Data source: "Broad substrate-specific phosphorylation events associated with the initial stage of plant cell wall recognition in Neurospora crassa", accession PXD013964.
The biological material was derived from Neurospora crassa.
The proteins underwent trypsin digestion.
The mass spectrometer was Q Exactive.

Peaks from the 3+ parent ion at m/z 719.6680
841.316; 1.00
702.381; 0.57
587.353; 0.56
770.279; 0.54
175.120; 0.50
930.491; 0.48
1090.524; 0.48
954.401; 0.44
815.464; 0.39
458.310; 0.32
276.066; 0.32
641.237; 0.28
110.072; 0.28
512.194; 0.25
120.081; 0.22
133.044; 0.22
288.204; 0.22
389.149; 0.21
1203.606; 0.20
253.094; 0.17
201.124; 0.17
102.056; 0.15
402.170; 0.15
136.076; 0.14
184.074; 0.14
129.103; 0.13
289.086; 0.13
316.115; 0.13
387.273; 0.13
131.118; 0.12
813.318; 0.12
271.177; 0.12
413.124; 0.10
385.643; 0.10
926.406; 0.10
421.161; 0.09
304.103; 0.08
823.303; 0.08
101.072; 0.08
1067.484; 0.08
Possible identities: {"HDC(cam)VEEAILC(cam)DIDEAVIR": "firm"}
PTMs: carbamidomethylation on C3 and carbamidomethylation on C10 | Formula: C89H145N25O33S2 | Mass error: -2.6 ppm | Intensity explained: 86% | Cleavages seen: 16 of 17 | From protein: Spermidine synthase (spe-3, Q9Y8H7) | Position in protein: 107-124 | Protein's organism: Neurospora crassa | Residues whose order the peaks leave open: H1-D2
Peak identities:
- y1, 175.120
- y2, 288.204
- y3, 387.273
- y4, 458.310
- y5, 587.353
- y6, 702.381
- y7, 815.464
- y8, 930.491
- y9, 1090.524
- y10, 1203.606
- b2, 253.094
- b3, 413.124
- b4, 512.194
- b5, 641.237
- b6, 770.279
- b6^2+, 385.643
- b7, 841.316
- b7^2+, 421.161
- b8, 954.401
- b9, 1067.484
- y2-NH3, 271.177
- b7-H2O, 823.303
- b16-H2O^2+, 926.406
- a7, 813.318
- internal DC(cam), 276.066
- internal DEA, 316.115
- internal C(cam)VE, 389.149
- imm(E), 102.056
- imm(H), 110.072
- imm(C(cam)), 133.044